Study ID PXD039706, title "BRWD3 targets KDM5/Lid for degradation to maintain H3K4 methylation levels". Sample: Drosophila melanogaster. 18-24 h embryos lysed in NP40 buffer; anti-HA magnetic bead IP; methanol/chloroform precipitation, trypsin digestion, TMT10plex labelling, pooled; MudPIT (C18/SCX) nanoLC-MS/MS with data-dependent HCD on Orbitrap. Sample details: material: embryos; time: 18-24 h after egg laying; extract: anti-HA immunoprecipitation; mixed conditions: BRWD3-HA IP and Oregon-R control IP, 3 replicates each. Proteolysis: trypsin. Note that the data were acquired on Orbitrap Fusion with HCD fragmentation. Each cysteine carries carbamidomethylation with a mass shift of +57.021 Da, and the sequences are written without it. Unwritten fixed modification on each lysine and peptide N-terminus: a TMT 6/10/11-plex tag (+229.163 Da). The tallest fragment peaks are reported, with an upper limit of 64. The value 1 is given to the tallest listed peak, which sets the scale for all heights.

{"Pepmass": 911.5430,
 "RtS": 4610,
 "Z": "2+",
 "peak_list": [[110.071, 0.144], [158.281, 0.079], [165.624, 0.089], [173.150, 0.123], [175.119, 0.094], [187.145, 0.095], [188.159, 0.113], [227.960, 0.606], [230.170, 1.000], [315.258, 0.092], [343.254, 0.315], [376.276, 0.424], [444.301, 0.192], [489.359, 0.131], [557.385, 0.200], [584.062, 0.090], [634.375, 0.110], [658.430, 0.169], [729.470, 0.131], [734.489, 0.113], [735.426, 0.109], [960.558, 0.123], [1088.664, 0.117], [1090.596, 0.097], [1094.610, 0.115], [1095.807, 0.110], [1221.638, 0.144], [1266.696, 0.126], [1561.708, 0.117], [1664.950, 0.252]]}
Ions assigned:
230.170: tag ion
376.276: y1
343.254: b1
557.385: b3
444.301: b2
658.430: b4
489.359: y2
729.470: b5
960.558: b8
315.258: a1
Top candidate: LTLTASSGEMLIK
Match confidence: almost certain, 99%
Monoisotopic mass: 1821.0687 Da
Intensity explained: 49%
Bonds covered: 8 of 12
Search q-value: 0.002
Protein match: Uninflatable, isoform C (uif, E1JHA6)
Position in protein: 520-532
Organism: Drosophila melanogaster
Order taken from the database: S6-G8, E9-L11